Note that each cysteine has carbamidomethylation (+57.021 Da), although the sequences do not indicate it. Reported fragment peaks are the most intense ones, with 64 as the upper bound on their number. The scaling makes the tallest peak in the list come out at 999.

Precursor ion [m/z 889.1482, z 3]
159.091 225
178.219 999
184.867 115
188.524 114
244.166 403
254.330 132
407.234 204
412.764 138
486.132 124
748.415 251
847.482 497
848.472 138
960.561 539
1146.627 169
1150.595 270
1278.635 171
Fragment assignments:
y2 244.17
y3 407.23
y11 1150.60
y12 1278.64
b8 748.42
b9 847.48
b10 960.56
b11 1146.63
immonium W 159.09
Proposed peptides:
1. HGQAGLLAVLWAGLQCSGGVGLLYPK (good)
PTMs: only the fixed ones
Mass error: +0.7 ppm
Share of listed intensity explained: 61%
Organism: Homo sapiens
Order not shown by the fragments: H1-A8, A12-L14, C16-L23, P25-K26

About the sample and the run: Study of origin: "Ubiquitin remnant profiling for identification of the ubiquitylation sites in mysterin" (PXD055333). Species of origin: Homo sapiens. Recorded for this sample: strain: HEK293T; material: cells; genotype: mysterin RING finger and RZ finger mutant (H4014N/H4509A) overexpression; extract: K-ε-GG ubiquitin remnant peptide enrichment. Digestion: trypsin. Mass spectrometer Orbitrap Fusion Lumos, fragmentation HCD.